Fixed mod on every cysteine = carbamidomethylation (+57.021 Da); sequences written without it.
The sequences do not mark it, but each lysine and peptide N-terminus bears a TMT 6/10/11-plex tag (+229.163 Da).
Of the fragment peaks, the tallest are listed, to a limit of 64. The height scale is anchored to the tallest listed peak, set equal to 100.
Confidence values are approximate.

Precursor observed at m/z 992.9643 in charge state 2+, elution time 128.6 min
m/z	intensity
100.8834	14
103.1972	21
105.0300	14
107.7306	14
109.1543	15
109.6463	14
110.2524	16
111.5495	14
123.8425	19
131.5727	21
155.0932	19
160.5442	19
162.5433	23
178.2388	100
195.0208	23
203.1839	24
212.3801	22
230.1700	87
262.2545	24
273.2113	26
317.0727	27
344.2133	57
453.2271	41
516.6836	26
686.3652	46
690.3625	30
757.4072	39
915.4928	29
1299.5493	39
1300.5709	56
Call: NINDAWVCTNDMFR
Certainty: 90%
Also possible: none
PTMs: only the fixed ones
Elemental formula: C82[13C]4H130N23[15N]O26S2
Calculated monoisotopic mass: 1983.9134 Da
Error: +0.3 ppm
Intensity explained: 34%
Bonds covered: 4 of 13
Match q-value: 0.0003
Source protein: NTF2-related export protein (NUTF2, A0ABI7W8F0)
Measured neutral mass: 1983.914 Da
Peak identities: 230.1700 tag ion; 344.2133 b1; 453.2271 y3; 686.3652 b4; 757.4072 b5; 1299.5493 y10

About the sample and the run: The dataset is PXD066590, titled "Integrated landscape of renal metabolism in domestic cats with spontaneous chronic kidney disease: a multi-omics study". The sample was prepared from Felis catus. Proteins were proteolysed with trypsin. The experiment used Orbitrap Fusion Lumos as its mass spectrometer.